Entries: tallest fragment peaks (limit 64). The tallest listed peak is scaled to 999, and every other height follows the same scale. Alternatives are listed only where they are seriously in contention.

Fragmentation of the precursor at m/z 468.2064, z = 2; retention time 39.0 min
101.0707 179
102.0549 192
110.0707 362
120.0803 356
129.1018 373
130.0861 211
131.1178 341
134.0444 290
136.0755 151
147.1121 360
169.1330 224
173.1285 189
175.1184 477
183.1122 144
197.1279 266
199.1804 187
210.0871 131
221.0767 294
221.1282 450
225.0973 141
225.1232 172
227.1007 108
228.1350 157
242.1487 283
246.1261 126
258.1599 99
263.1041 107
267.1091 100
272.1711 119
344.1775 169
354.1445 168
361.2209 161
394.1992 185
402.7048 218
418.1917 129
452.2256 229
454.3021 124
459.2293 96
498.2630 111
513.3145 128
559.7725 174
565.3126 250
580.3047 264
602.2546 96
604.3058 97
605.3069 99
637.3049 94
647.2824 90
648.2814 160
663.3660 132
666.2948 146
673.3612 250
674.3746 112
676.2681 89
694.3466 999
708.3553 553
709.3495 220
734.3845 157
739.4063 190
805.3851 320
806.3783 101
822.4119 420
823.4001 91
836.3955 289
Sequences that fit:
#1 TFSHELSD (prob. 35%)
#2 something unlisted (prob. 65%)
Ion assignments:
a2: 221.13
imm H: 110.07
imm F: 120.08
y2: 221.08
y1: 134.04
imm E: 102.05
b5: 602.25

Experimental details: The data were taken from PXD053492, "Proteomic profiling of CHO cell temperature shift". The biological source of the sample is Cricetulus griseus. The proteins underwent trypsin digestion. The fragmentation method was HCD, and the measurements were made on Orbitrap Eclipse.